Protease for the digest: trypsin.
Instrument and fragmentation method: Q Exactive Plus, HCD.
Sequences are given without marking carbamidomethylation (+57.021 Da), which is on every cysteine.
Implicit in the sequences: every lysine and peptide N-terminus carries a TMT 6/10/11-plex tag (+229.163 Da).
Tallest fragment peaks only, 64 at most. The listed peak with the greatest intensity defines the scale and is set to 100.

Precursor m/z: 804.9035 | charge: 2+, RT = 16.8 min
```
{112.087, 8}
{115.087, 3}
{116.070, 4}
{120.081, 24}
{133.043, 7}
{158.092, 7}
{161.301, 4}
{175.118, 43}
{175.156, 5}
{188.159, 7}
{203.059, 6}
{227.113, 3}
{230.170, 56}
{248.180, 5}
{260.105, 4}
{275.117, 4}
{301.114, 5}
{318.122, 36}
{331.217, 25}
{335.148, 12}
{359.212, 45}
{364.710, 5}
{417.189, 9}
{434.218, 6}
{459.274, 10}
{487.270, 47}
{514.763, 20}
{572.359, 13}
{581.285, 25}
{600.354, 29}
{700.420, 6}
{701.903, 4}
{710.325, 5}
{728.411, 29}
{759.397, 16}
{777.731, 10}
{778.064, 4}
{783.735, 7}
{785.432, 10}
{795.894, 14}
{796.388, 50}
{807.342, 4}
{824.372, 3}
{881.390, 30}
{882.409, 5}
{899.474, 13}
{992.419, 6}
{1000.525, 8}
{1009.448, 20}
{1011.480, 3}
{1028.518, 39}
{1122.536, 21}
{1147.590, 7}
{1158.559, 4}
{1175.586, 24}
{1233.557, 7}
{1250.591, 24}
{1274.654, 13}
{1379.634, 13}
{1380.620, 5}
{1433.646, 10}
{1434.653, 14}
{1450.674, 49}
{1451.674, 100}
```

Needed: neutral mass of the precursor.
Take the m/z, subtract 1.00728, multiply what remains by 2, and you get 1607.792 Da.

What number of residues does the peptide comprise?
11 residues in total.

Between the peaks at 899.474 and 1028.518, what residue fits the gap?
The distance between the peaks is 129.044, which fits the residue mass of glutamate (E), 129.043.

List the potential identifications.
EQLQGNEFVCR - secure

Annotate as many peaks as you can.
112.087 is imm R-NH3, 120.081 is imm F, 133.043 is imm C(cam), 158.092 is y(1)-NH3+, 175.118 is y(1)+, 230.170 is cleaved tag, 260.105 is int. VC, 301.114 is int. GNE, 318.122 is y(2)-NH3+, 331.217 is a(1)+, 335.148 is y(2)+, 359.212 is b(1)+, 417.189 is y(3)-NH3+, 434.218 is y(3)+, 459.274 is a(2)+, 487.270 is b(2)+, 572.359 is a(3)+, 581.285 is y(4)+, 600.354 is b(3)+, 700.420 is a(4)+, 710.325 is y(5)+, 728.411 is b(4)+, 785.432 is b(5)+, 795.894 is precursor-H2O++, 796.388 is precursor-NH3++, 807.342 is y(6)-NH3+, 824.372 is y(6)+, 881.390 is y(7)+, 899.474 is b(6)+, 992.419 is y(8)-NH3+, 1000.525 is a(7)+, 1009.448 is y(8)+, 1028.518 is b(7)+, 1122.536 is y(9)+, 1147.590 is a(8)+, 1158.559 is b(8)-NH3+, 1175.586 is b(8)+, 1233.557 is y(10)-NH3+, 1250.591 is y(10)+, 1274.654 is b(9)+

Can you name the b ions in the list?
b1, b2, b3, b4, b5, b6, b7, b8 and b9.

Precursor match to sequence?
That is an error of -0.3 ppm, since the calculated m/z is 804.9037.

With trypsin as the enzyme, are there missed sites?
No missed cleavages.